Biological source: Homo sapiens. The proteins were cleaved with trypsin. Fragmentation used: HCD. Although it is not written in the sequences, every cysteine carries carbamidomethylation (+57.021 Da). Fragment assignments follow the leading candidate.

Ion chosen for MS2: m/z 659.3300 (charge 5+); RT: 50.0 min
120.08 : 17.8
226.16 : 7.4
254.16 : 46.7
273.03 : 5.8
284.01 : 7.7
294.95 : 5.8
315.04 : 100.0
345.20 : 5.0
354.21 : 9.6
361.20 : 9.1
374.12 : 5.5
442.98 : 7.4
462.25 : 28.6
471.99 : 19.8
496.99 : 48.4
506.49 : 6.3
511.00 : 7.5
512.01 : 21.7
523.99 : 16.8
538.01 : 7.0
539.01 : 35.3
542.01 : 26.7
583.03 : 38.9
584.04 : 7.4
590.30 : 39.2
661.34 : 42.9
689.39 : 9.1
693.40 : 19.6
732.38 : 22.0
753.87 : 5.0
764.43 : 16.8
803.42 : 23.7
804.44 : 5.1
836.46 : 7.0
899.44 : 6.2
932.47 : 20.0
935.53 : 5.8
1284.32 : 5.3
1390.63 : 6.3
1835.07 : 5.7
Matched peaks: 361.20 -> y2 +WR, 462.25 -> y3 +T, 590.30 -> y4 +Q, 661.34 -> y5 +A, 732.38 -> y6 +A, 803.42 -> y7 +A, 932.47 -> y8 +E, 254.16 -> b2 +RP, 689.39 -> b6, 345.20 -> b6++, 836.46 -> b7 +F, 935.53 -> b8 +V, 899.44 -> b15++, 354.21 -> internal-PKQ, 374.12 -> internal-EDE, 693.40 -> internal-PKQPLE, 120.08 -> Imm-F
Possible peptides:
#1 RPHNAIFVNFEDEEVPKQPLEAAAQTWR (90%)
Modifications: none | Precursor error: -8.8 ppm | Explained intensity: 43% | From protein: General transcription factor 3C polypeptide 5 (GTF3C5, Q9Y5Q8) | Residues: 212-239 | Organism: Homo sapiens | Order not shown by the fragments: R1-P2, H3-I6, N9-V15, P16-L20, W27-R28